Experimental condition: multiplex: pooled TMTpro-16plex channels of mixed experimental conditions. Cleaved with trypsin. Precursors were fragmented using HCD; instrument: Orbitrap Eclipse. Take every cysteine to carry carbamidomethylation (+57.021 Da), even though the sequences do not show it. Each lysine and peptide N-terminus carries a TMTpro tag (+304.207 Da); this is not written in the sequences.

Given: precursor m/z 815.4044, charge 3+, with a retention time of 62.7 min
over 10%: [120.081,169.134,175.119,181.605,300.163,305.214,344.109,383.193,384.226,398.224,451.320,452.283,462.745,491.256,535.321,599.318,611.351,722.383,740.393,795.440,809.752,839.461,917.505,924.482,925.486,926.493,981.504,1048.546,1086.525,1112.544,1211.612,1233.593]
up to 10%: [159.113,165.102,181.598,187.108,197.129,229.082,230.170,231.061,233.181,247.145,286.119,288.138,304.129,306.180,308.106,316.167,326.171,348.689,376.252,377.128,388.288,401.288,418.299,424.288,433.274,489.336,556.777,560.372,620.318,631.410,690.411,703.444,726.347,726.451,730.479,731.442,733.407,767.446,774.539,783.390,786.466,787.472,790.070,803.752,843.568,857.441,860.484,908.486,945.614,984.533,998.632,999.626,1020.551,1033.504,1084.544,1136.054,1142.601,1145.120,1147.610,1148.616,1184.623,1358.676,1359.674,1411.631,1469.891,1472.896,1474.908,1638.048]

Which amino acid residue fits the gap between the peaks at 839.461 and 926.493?
The observed gap, 87.032, agrees with the residue mass of serine (S), 87.032.

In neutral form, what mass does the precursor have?
Take the m/z, subtract 1.00728, multiply what remains by 3, and you get 2443.191 Da.

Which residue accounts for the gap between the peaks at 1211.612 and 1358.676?
The separation is 147.064, consistent with phenylalanine (F) at residue mass 147.068.

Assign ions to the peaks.
599.32 → b2
611.35 → y2
740.39 → y3
451.32 → y1
981.50 → b6
1112.54 → b7
120.08 → immonium F
926.49 → y5
452.28 → b1
1086.53 → y6
795.44 → b4
1211.61 → b8
383.19 → internal PVEG
722.38 → y3-H2O
169.13 → internal PV-CO
839.46 → y4
1048.55 → b7-CH4SO
535.32 → b2-CH4SO
305.21 → intact tag
925.49 → b5 iso1
917.51 → b6-CH4SO
924.48 → b5
1233.59 → y7
1148.62 → b8-CH4SO iso1
1147.61 → b8-CH4SO
731.44 → b4-CH4SO
424.29 → a1
908.49 → y5-H2O
767.45 → a4
308.11 → internal FC
860.48 → b5-CH4SO
1084.54 → a7
197.13 → internal PV
326.17 → internal PVE
1359.67 → b9 iso1
1358.68 → b9
187.11 → internal SV
288.14 → internal GMV
159.11 → internal SV-CO
247.15 → internal VF
306.18 → y2 2+

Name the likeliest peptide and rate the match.
FM(ox)PVEGMVFCSVECK, 99%

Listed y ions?
y1, y2, y3, y4, y5, y6 and y7.

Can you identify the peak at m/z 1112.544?
The m/z 1112.544 peak is b7, meaning the first 7 residues (FMPVEGM), charge 1+.

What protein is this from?
Testin (Tes, P47226), residues 405 to 419.

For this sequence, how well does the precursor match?
We calculate m/z 815.4041, so the error is +0.4 ppm.